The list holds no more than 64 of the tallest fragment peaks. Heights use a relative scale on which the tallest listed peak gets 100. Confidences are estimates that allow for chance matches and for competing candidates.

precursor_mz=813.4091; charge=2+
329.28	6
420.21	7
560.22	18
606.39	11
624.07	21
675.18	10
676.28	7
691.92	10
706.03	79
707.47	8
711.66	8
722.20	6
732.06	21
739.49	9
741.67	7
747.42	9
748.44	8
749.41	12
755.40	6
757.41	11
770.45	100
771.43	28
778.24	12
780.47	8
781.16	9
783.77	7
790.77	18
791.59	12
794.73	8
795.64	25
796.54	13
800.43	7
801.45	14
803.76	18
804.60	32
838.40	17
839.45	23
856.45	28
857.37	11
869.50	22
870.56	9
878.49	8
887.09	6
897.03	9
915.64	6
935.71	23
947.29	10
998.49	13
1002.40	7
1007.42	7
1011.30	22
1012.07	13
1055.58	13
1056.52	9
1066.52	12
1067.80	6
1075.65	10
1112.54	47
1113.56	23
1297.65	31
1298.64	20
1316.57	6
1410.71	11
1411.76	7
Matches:
#1 SQIGQGGEVPLSYYK: confident
Mods: none
Formula: C73H112N18O24
Calculated mass: 1624.8097 Da
Error: -3.7 ppm
Order not fixed by the main ion series: S1-Q2, G4-Q5, P10-L11, S12-Y13, Y14-K15
Peak identities: b3 = 329.28; y4 = 560.22; y13^2 = 706.03; b8 = 757.41; y6 = 770.45; y6 iso1 = 771.43; p-H2O^2 = 804.60; b9-H2O = 838.40; b9-NH3 = 839.45; b9 = 856.45; b9 iso1 = 857.37; y7 = 869.50; y7 iso1 = 870.56; y8 = 998.49; y9 = 1055.58; y9 iso1 = 1056.52; b11 = 1066.52; y10 = 1112.54; y10 iso1 = 1113.56; y12 = 1297.65; b13 = 1316.57; y13 = 1410.71; y13 iso1 = 1411.76

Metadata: Organism(s): Magallana gigas. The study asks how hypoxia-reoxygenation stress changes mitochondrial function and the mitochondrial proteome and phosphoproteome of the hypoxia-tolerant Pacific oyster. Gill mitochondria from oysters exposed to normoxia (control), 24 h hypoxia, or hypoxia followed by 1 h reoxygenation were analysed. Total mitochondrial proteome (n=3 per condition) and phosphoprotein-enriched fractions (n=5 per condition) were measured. Recorded for this sample: material: gill mitochondria; extract: phosphoprotein-enriched mitochondrial proteins. For digestion, trypsin was used. Fragments were measured at unit resolution, so match them within 0.5 m/z.